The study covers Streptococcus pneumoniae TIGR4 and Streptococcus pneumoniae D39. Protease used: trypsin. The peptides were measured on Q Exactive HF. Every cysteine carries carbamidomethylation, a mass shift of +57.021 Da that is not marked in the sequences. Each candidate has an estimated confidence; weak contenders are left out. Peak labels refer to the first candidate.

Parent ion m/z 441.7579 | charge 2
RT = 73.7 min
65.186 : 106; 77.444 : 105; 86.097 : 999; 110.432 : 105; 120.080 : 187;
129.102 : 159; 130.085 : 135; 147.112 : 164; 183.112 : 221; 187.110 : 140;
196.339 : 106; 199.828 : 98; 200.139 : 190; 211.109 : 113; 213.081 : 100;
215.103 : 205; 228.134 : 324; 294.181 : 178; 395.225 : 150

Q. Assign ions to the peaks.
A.
ion	m/z
y1	147.11
y2	294.18
y3	395.23
b2	228.13
y1-H2O	129.10
y1-NH3	130.09
b2-NH3	211.11
a2	200.14
immonium L/I	86.10
immonium F	120.08

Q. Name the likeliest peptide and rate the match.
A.
#1 LNLFTFK, probability 95%

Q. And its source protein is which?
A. Oligopeptide ABC transporter,oligopeptide-binding protein (SPD_1170, A0A0H2ZM44, Streptococcus pneumoniae), residues 501 to 507.

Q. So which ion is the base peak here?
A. The signal at m/z 86.097 is annotated immonium L/I: the immonium ion of leucine or isoleucine.

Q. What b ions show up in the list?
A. b2.

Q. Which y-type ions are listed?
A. y1, y2 and y3.